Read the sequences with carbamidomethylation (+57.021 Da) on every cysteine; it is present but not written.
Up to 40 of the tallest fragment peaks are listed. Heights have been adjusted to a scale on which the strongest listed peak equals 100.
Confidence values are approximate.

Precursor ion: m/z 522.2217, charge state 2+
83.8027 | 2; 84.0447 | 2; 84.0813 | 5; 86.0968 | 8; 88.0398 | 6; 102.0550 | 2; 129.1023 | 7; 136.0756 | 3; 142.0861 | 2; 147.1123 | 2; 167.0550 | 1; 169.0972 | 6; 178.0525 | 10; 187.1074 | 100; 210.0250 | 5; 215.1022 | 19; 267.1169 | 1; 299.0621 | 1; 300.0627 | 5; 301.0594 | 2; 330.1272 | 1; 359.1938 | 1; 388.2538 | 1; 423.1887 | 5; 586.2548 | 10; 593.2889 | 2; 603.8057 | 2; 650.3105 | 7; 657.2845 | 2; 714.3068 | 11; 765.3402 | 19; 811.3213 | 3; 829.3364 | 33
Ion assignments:
147.1123 y1 +K
423.1887 y3 +M(ox)T(fo)
586.2548 y4 +Y
657.2845 y5 +A
714.3068 y6 +G
829.3364 y7 +D
215.1022 b2 +DV
330.1272 b3 +D
129.1023 y1-18
359.1938 y3-64
593.2889 y5-64
650.3105 y6-64
765.3402 y7-64
811.3213 y7-18
88.0398 a1
187.1074 a2
84.0813 K-17 immonium
136.0756 Y immonium
Peptide matches:
* DVDGAYM(ox)T(fo)K - 90%
Modifications: oxidation on M7 and formylation on T8
Calculated mass: 1042.4277 Da
Intensity explained: 83%
Backbone bonds with an ion: 6 of 8
Source protein: Keratin, type II cytoskeletal 1 (KRT1, P04264)
Protein positions: 290-298
Neutral mass: 1042.429 Da
Order not shown by the fragments: D1-V2, M7-T8

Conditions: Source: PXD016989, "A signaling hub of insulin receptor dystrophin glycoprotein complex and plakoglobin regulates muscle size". The analysed material came from Mus musculus. The sample: extract: anion exchange (Resource Q) protein complex fraction, SDS-PAGE lane in-gel digest. The digesting enzyme was trypsin. Fragmentation was carried out by HCD, with Q Exactive as the instrument.